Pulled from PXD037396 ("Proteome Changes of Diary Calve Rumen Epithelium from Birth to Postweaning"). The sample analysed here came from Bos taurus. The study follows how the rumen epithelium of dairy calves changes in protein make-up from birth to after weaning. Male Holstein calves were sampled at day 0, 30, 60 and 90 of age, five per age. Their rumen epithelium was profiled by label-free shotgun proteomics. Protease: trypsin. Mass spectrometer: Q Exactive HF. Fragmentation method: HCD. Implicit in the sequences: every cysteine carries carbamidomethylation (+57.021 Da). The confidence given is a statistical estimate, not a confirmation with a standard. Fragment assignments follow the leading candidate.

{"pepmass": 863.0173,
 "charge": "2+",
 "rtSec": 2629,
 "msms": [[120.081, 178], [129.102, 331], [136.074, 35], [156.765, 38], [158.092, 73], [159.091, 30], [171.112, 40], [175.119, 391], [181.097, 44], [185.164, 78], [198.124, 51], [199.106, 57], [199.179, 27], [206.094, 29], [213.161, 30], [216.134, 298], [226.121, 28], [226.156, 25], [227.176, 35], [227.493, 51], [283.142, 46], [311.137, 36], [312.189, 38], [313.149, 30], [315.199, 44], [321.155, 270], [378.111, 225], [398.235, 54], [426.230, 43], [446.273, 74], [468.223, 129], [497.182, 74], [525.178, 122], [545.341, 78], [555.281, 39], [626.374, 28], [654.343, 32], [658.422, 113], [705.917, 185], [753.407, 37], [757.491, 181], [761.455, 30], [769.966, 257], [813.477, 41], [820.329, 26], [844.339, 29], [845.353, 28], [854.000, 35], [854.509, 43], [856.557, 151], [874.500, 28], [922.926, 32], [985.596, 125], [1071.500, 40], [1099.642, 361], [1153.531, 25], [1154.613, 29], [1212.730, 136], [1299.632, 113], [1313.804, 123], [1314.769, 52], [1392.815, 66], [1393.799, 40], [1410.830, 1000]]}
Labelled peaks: 158.092 (y1-NH3); 171.112 (internal PT-CO); 175.119 (y1); 181.097 (internal PT-H2O); 185.164 (internal VI-CO); 198.124 (internal SK-H2O); 199.106 (internal PT); 213.161 (internal VI); 216.134 (internal SK); 226.156 (internal KP); 312.189 (internal PTL); 315.199 (b3); 426.230 (b8-H2O++); 446.273 (y4); 545.341 (y5); 654.343 (internal PTLNEV); 658.422 (y6); 705.917 (y13++); 757.491 (y7); 761.455 (y14-NH3++); 769.966 (y14++); 813.477 (y15++); 854.000 (parent-H2O++); 854.509 (parent-NH3++); 856.557 (y8); 985.596 (y9); 1099.642 (y10); 1212.730 (y11); 1392.815 (y13-H2O); 1393.799 (y13-NH3); 1410.830 (y13)
Assignment: VSKPTLNEVVIVSAIR (confidence 0.99)
Mods: none
Formula: C77H137N21O23
Mass error: +0.2 ppm
Intensity explained: 63%
Bonds covered: 12 of 15
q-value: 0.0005
Neutral mass: 1724.020 Da